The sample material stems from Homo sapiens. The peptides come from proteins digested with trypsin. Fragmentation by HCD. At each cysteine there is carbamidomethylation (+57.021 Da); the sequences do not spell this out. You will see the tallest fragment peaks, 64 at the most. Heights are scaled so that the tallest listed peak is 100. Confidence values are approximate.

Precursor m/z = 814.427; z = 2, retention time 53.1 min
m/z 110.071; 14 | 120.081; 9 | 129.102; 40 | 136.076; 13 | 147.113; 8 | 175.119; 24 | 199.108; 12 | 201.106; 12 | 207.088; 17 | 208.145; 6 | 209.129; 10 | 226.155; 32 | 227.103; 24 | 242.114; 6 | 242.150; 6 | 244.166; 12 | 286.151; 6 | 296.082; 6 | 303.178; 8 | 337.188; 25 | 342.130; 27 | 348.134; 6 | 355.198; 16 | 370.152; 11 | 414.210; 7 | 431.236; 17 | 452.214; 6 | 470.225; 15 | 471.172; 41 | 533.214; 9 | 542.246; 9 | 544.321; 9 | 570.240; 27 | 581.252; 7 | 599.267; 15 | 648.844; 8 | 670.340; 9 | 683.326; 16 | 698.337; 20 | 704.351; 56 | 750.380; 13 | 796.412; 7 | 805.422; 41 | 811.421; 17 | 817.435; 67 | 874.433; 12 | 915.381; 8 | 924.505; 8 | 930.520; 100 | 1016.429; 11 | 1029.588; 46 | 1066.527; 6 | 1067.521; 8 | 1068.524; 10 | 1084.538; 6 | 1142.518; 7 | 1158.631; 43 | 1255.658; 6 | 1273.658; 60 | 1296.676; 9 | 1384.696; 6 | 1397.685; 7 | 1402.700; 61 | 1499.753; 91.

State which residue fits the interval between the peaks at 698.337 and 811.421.
The interval measures 113.084 and matches leucine or isoleucine (L/I), residue mass 113.084.

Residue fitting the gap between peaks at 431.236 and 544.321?
They sit 113.085 apart, and that matches leucine or isoleucine (L/I) (residue mass 113.084).

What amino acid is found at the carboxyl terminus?
Arginine, R.

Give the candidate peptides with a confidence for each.
KPEDEVLICIQQR - 99%

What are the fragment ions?
y1	175.119
y2	303.178
y3	431.236
y4	544.321
y5	704.351
y6	817.435
y7	930.520
y8	1029.588
y9	1158.631
y10	1273.658
y11	1402.700
y12	1499.753
y12²⁺	750.380
b2	226.155
b3	355.198
b4	470.225
b5	599.267
b6	698.337
b7	811.421
b8	924.505
b9	1084.538
y2-NH3	286.151
y3-NH3	414.210
y10-H2O	1255.658
y11-H2O	1384.696
b2-H2O	208.145
b2-NH3	209.129
b3-H2O	337.188
b4-H2O	452.214
b5-H2O	581.252
b9-H2O	1066.527
a6	670.340
prec-H2O²⁺	805.422
internal PE-CO	199.108
internal PE	227.103
internal IQ	242.150
internal PED	342.130
internal PEDE	471.172
internal PEDEV	570.240
internal PEDEVL	683.326